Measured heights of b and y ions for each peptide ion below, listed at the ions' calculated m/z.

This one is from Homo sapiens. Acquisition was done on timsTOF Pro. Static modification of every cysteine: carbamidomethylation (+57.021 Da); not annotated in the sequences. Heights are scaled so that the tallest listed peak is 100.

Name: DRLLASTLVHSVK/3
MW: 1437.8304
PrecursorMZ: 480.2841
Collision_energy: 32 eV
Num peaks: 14
272.1353 27 b2
333.2133 27 y3
385.2194 27 b3
392.2398 35 y7(2+)
470.2722 73 y4
485.2900 37 b9(2+)
498.3035 60 b4
569.3406 100 y5
656.3726 36 b6
682.4246 30 y6
757.4203 45 b7
783.4723 17 y7
870.5043 17 y8
969.5728 29 b9

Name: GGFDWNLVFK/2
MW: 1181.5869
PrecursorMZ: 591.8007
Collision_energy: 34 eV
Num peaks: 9
294.1812 100 y2
377.1456 28 b4
393.2496 40 y3
506.3337 12 y4
620.3766 45 y5
806.4559 32 y6
889.4203 4 b8
921.4828 44 y7
1068.5513 29 y8

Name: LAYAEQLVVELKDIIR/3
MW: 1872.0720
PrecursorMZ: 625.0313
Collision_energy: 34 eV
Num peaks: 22
288.2030 90 y2
348.1918 73 b3
401.2871 100 y3
493.3057 66 y8(2+)
516.3140 38 y4
542.8398 39 y9(2+)
599.3819 46 y10(2+)
644.4090 83 y5
663.4112 60 y11(2+)
676.3301 11 b6
727.9325 41 y12(2+)
757.4930 73 y6
763.4510 56 y13(2+)
789.4141 32 b7
793.4454 5 b14(2+)
844.9827 65 y14(2+)
880.5013 67 y15(2+)
886.5356 73 y7
985.6041 49 y8
1084.6725 57 y9
1197.7566 42 y10
1325.8151 28 y11

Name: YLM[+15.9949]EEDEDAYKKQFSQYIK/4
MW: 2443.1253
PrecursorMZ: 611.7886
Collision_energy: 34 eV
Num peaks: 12
393.2133 100 y6(2+)
424.1901 71 b3
551.3188 85 y4
553.2327 40 b4
585.3375 62 y9(2+)
638.3508 49 y5
666.8691 79 y10(2+)
702.3877 59 y11(2+)
759.9012 68 y12(2+)
785.4192 54 y6
913.4778 15 y7
1041.5728 58 y8

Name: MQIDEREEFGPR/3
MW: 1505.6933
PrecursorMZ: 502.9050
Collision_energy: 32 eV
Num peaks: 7
329.1932 51 y3
510.2489 77 y8(2+)
567.7623 71 y9(2+)
605.3042 33 y5
624.3044 89 y10(2+)
688.3337 100 y11(2+)
734.3468 39 y6

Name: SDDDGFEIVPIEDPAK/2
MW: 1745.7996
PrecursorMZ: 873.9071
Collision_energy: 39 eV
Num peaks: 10
433.1201 100 b4
490.1416 66 b5
672.3563 55 y6
766.2526 31 b7
769.4091 43 y7
868.4775 46 y8
879.3367 50 b8
978.4051 39 b9
981.5615 40 y9
1110.6041 40 y10